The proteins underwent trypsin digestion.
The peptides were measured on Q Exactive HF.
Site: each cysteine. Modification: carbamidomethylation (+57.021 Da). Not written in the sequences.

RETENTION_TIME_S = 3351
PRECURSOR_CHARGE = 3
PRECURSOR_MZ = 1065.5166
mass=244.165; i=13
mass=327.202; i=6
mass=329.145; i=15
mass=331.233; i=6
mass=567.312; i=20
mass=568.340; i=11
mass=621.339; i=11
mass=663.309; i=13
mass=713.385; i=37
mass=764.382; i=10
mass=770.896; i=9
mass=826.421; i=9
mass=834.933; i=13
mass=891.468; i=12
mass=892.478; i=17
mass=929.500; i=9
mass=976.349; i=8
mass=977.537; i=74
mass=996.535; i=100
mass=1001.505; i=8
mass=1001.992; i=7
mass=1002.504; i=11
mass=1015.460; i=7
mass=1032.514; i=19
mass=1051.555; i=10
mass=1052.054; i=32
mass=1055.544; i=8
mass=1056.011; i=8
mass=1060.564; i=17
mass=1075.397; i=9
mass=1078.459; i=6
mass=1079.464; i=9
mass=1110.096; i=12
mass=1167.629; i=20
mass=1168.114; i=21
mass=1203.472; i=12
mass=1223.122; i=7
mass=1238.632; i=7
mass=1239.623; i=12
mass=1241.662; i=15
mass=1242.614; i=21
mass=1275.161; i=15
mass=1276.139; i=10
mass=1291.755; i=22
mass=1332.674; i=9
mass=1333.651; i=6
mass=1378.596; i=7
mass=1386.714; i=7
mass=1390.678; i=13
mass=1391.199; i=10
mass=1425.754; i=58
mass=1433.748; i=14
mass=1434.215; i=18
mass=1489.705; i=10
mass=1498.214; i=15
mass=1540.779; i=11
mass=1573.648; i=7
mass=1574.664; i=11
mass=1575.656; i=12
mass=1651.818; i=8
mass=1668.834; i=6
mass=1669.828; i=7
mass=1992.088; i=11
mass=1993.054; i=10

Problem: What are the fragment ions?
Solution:
y3 331.233
y9 929.500
y12 1241.662
y12^2 621.339
y14 1425.754
y14^2 713.385
y15 1540.779
y15^2 770.896
y16 1668.834
y16^2 834.933
y17^2 891.468
y19 1992.088
y19^2 996.535
y20^2 1060.564
y21^2 1110.096
y22^2 1167.629
y24^2 1275.161
y25^2 1332.674
y28^2 1498.214
b3 329.145
b9 976.349
b11 1203.472
y16-17 1651.818
y16-17^2 826.421
y20-18^2 1051.555
y20-17^2 1052.054
y23-17^2 1223.122
y28-17^2 1489.705
internal PLIQD 567.312
y16+i 1669.828

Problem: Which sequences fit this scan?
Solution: AQESDDSQDVQPLIQDPSPSKSEGPVEIAK (99%)

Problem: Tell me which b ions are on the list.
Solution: b3, b9 and b11.